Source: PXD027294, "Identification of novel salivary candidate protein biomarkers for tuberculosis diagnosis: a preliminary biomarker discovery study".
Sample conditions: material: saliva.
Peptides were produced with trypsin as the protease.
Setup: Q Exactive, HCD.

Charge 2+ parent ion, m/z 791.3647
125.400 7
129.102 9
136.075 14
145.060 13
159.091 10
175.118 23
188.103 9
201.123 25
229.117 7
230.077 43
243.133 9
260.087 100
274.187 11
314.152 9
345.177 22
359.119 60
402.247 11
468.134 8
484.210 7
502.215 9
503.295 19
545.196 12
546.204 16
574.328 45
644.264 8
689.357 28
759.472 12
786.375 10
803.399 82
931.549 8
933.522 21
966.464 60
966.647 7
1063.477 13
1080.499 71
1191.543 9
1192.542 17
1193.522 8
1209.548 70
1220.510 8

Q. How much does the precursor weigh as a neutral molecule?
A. 1580.715 Da. Working: subtract the proton mass 1.00728 from the m/z, then multiply by 2.

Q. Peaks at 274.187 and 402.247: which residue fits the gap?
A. A residue mass of 128.059, that of glutamine (Q), matches the observed gap of 128.060.

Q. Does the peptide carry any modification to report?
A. No modification to report.

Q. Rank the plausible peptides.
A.
#1 SGDIENYNDATQVR, 99%

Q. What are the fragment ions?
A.
175.12  y1
274.19  y2
402.25  y3
503.30  y4
574.33  y5
689.36  y6
803.40  y7
966.46  y8
1080.50  y9
1209.55  y10
145.06  b2
260.09  b3
502.22  b5
786.38  y7-NH3
1063.48  y9-NH3
1191.54  y10-H2O
201.12  int(DI-CO)
229.12  int(DI)
230.08  int(ND)
243.13  int(IE)
136.08  immonium Y

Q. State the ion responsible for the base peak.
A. The peak at m/z 260.087 is b3: the first 3 residues (SGD), charge 1+.

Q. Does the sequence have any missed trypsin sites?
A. None.